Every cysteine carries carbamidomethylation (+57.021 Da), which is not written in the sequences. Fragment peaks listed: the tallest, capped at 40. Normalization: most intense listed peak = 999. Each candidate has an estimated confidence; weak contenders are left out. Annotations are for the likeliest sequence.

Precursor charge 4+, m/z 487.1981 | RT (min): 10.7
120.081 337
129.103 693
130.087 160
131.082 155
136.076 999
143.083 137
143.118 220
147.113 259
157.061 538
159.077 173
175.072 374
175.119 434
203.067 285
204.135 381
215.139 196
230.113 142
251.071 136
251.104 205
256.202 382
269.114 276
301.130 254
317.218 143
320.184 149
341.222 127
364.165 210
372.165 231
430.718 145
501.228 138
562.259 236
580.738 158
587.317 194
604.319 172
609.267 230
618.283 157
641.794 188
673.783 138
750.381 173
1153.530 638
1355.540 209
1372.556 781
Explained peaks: y(1) +K (147.113) | y(2) +G (204.135) | y(3) +C (364.165) | y(4) +H (501.228) | y(9)^2+ (580.738) | y(11) +PD (1372.556) | b(2) +SD (203.067) | y(1)-18 (129.103) | y(1)-17 (130.087) | y(11)-17 (1355.540) | a(2) (175.072) | int AYH (372.165) | imm(F) (120.081) | imm(Y) (136.076)
Proposed peptide: SDAYHPDHFNCTHCGK (90%)
Mods: only the fixed ones
Formula: C81H112N26O27S2
Theoretical neutral mass: 1944.7632 Da
Bonds covered: 7 of 15
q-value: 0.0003
Organism: Homo sapiens
Order not fixed by the main ion series: S1-D2, A3-H5, P6-D7, H8-T12

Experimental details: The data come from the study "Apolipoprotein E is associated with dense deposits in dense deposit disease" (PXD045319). The analysed material came from Homo sapiens. Sample conditions: material: laser-microdissected glomeruli (FFPE kidney biopsy). The digesting enzyme was trypsin.